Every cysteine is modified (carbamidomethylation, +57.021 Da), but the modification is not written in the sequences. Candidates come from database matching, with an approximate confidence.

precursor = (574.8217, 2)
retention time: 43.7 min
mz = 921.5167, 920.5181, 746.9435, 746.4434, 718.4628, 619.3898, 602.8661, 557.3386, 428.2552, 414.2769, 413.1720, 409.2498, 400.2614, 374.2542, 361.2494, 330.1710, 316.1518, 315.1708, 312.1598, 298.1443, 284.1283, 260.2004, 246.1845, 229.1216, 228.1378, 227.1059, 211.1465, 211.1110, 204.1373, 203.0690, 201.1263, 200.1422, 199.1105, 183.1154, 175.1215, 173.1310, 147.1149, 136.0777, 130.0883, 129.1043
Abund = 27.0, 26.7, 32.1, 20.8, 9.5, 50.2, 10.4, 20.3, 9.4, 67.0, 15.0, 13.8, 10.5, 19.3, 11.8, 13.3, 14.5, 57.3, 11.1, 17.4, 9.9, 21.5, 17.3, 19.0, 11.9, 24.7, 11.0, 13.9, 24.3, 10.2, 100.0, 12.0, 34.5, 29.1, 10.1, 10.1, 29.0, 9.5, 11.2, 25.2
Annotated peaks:
mz,ion
147.1149,y1
246.1845,y2
409.2498,y3
619.3898,y5
718.4628,y6
920.5181,y8
229.1216,b2
316.1518,b3
129.1043,y1-18
130.0883,y1-17
211.1110,b2-18
298.1443,b3-18
413.1720,b4-18
201.1263,a2
312.1598,internal-DVP
136.0777,imm(Y)
921.5167,y8 13C
Interpretation: EVSDVPIYVK (prob. 99%)
Modifications: none
Monoisotopic mass: 1147.6125 Da
Precursor mass error: +14.2 ppm
Intensity explained: 46%
Bonds covered: 7 of 9
Protein match: Dihydroorotate dehydrogenase (pyrD, A0A1D2LED0)
Residues: 157-166
Species: Brochothrix thermosphacta
Precursor neutral mass: 1147.629 Da

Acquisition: The proteins had been digested by trypsin. Acquisition details: instrument Q Exactive HF-X, fragmentation HCD.